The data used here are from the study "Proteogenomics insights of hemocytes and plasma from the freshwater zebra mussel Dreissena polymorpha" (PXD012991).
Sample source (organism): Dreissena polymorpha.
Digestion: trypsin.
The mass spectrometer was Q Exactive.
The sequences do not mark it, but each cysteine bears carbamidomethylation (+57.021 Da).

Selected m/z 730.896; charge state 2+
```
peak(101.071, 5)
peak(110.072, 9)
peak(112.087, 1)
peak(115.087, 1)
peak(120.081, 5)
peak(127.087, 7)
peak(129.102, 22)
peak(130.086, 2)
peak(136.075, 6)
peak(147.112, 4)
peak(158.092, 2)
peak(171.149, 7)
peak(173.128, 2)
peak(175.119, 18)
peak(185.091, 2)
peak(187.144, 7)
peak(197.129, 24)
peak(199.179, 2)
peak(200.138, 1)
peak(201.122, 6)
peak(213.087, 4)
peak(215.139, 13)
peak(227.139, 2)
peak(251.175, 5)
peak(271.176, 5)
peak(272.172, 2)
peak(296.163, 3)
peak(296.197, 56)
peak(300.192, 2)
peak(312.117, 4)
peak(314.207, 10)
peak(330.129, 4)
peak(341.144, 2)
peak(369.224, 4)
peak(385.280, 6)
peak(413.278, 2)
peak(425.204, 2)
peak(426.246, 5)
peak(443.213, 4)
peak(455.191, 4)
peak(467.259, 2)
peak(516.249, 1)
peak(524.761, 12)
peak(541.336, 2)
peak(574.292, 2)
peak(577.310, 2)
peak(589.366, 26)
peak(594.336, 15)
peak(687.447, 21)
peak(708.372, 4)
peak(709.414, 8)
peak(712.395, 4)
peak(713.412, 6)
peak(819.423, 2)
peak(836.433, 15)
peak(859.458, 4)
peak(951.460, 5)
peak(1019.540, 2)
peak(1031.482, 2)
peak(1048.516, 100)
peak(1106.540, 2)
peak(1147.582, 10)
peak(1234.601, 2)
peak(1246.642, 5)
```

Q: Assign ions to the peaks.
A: 175.119 (y1) | 272.172 (y2) | 369.224 (y3) | 426.246 (y4) | 594.336 (y6) | 708.372 (y7) | 836.433 (y8) | 951.460 (y9) | 1048.516 (y10) | 524.761 (y10++) | 1147.582 (y11) | 574.292 (y11++) | 1246.642 (y12) | 215.139 (b2) | 314.207 (b3) | 413.278 (b4) | 158.092 (y1-NH3) | 577.310 (y6-NH3) | 1031.482 (y10-NH3) | 516.249 (y10-NH3++) | 197.129 (b2-H2O) | 296.197 (b3-H2O) | 187.144 (a2) | 385.280 (a4) | 173.128 (int(TV-CO)) | 185.091 (int(PD-CO)) | 201.122 (int(TV)) | 213.087 (int(PD)) | 300.192 (int(TVV)) | 341.144 (int(PDQ)) | 455.191 (int(PDQN)) | 101.071 (Imm-Q) | 112.087 (Imm-R-NH3)

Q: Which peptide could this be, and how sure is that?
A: LTVVPDQNPAGPPR
Probability correct: 99%
Also possible: none

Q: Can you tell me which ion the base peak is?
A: That's y10 at m/z 1048.516, in other words the last 10 residues (PDQNPAGPPR), charge 1+.

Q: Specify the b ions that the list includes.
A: b2, b3 and b4.

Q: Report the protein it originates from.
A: mitogen-activated protein kinase kinase (DPMN_024512, A0A9D4LP16), residues 20 to 33.

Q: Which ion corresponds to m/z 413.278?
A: m/z 413.278 is labelled b4, which refers to the first 4 residues (LTVV), charge 1+.